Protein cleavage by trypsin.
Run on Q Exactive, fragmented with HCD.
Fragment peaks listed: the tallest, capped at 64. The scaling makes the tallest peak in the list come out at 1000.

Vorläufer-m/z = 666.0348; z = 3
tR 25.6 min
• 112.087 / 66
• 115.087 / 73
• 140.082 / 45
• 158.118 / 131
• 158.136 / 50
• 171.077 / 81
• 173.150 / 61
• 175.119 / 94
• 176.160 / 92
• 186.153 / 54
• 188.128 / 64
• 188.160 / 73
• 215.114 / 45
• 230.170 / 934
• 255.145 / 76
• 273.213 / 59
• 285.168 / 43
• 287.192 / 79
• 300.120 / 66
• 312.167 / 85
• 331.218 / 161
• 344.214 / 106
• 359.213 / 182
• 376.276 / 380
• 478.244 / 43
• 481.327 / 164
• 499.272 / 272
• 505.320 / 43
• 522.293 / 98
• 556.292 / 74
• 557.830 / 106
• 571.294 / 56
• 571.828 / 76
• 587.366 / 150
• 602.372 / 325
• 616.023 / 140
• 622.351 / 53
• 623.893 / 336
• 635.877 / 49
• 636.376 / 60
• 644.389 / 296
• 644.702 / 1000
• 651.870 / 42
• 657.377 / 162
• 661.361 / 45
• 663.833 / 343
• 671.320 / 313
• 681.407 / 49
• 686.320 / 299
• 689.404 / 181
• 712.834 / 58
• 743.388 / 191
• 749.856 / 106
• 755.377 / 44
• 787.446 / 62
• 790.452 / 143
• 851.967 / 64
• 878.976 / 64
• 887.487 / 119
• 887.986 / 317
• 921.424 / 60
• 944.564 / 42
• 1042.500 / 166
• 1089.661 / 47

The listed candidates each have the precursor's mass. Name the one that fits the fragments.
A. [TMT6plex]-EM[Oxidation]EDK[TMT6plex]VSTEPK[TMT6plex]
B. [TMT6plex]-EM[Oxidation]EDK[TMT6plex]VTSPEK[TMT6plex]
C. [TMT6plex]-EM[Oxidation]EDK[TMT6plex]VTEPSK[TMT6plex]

B

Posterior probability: 99%
Fragment matches: 644.702 (precursor-CH4SO³⁺), 230.170 (intact tag), 376.276 (y1), 623.893 (y7²⁺), 602.372 (y3), 686.320 (b4-CH4SO), 359.213 (b1), 689.404 (y4), 331.218 (a1), 790.452 (y5), 571.294 (b3-CH4SO), 681.407 (y8²⁺), 505.320 (y2)